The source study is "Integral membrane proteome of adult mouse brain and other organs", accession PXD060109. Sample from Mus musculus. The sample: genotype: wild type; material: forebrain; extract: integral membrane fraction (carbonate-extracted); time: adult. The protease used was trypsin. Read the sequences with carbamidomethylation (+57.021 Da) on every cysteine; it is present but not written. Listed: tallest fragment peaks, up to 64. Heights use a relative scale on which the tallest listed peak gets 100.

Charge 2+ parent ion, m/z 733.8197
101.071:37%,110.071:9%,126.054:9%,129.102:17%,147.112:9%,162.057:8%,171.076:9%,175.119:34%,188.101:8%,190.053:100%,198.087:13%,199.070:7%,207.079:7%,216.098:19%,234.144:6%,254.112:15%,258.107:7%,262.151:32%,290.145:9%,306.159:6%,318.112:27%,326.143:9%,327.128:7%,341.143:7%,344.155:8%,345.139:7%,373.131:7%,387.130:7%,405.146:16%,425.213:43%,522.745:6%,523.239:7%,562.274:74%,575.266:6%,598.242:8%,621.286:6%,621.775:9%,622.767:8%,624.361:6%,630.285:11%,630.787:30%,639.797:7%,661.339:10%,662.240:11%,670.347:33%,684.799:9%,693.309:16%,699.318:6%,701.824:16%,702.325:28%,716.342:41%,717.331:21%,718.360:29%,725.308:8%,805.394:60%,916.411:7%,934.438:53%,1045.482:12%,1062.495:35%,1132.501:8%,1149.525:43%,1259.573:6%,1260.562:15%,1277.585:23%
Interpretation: [+42.0106]-M[+15.9949]QSQESGVHYSR
Est. probability: 99%
Other candidates: n/a
Cleavages seen: 11 of 11; Species: Mus musculus; Observed mass: 1465.625 Da; Order not fixed by the main ion series: none
Fragment ions: immonium Q (101.071) | immonium H (110.071) | a1 (162.057) | y1 (175.119) | internal QS-28 (188.101) | b1 (190.053) | internal QS-18 (198.087) | internal QS (216.098) | b2-64 (254.112) | internal QE (258.107) | y2 (262.151) | b2 (318.112) | internal QSQ-18 (326.143) | internal SQE-18 (327.128) | b3-64 (341.143) | internal QSQ (344.155) | internal SQE (345.139) | b3-18 (387.130) | b3 (405.146) | y3 (425.213) | y9-18(2+) (522.745) | y9-17(2+) (523.239) | y4 (562.274) | y10(2+) (575.266) | b5-64 (598.242) | y11-18(2+) (630.285) | y11-17(2+) (630.787) | y5 (661.339) | b5 (662.240) | prec-64(2+) (701.824) | y6 (718.360) | prec-17(2+) (725.308) | y7 (805.394) | y8 (934.438) | y9 (1062.495) | y10-17 (1132.501) | y10 (1149.525) | y11-18 (1259.573) | y11-17 (1260.562) | y11 (1277.585)